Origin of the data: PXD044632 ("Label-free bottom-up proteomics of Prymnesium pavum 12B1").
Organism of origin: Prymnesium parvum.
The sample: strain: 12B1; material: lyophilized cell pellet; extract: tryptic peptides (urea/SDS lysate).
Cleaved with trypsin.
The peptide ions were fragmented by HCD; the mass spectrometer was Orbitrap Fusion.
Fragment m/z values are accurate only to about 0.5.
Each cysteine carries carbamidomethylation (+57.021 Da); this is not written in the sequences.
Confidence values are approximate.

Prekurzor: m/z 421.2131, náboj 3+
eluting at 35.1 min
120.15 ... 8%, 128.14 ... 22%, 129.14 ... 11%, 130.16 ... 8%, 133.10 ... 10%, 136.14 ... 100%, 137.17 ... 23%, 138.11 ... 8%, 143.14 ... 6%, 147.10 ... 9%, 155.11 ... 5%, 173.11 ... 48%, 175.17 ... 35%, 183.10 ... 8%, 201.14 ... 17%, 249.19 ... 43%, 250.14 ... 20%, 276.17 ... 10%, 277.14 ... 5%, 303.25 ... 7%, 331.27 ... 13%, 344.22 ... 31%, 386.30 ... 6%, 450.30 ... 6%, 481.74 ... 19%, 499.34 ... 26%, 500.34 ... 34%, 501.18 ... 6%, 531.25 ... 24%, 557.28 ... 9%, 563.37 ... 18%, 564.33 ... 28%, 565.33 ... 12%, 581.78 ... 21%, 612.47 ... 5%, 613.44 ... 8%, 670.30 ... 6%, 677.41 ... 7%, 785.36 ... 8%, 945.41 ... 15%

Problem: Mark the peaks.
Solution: 175.17 y1 +R, 331.27 y2 +R, 344.22 y5++ +LNE, 481.74 y7++ +CD, 531.25 y8++ +V, 581.78 y9++ +T, 201.14 b2 +VT, 945.41 y7-NH3, 183.10 b2-H2O, 173.11 a2, 557.28 y4-NH3 or b5-H2O, 785.36 y6-NH3 or b7-NH3

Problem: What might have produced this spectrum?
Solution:
#1 VTVCDLNERR: 0.99

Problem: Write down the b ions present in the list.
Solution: b2.